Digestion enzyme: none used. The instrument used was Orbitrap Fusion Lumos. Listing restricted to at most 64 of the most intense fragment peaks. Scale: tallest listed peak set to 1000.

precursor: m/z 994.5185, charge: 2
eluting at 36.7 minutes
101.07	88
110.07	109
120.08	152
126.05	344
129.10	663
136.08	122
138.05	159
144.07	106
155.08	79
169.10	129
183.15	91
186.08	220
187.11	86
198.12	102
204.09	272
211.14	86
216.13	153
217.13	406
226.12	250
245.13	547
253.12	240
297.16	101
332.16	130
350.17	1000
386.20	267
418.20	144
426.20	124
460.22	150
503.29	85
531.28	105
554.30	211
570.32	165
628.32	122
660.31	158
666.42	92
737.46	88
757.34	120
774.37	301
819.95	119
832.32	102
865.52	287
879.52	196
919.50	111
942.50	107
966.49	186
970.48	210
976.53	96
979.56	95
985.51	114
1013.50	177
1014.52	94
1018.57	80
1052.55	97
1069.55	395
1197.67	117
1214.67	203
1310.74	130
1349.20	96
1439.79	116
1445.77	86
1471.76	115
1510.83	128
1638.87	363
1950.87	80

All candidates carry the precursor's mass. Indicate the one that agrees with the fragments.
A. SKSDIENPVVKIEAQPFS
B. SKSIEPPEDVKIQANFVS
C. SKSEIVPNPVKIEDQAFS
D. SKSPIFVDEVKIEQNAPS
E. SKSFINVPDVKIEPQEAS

SKSDIENPVVKIEAQPFS, candidate A.

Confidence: 99%
Matched peaks:
350.17: y(3)
245.13: PF internal
217.13: PF-CO internal
1069.55: b(10)
1638.87: b(15)
774.37: b(7)
226.12: QP internal
253.12: y(2)
970.48: b(9)
1214.67: y(11)
660.31: b(6)
216.13: b(2)
120.08: imm. F
460.22: y(4)-H2O
418.20: b(4)
332.16: y(3)-H2O
1310.74: b(12)
1510.83: b(14)
426.20: EAQP internal
757.34: b(7)-NH3
819.95: b(15)^2+
1197.67: b(11)
1439.79: b(13)
985.51: prec-H2O^2+
919.50: y(8)
942.50: y(17)-NH3^2+
531.28: b(5)
198.12: b(2)-H2O
297.16: AQP internal
666.42: PVVKIE internal
101.07: imm. Q
503.29: a(5)
1018.57: y(9)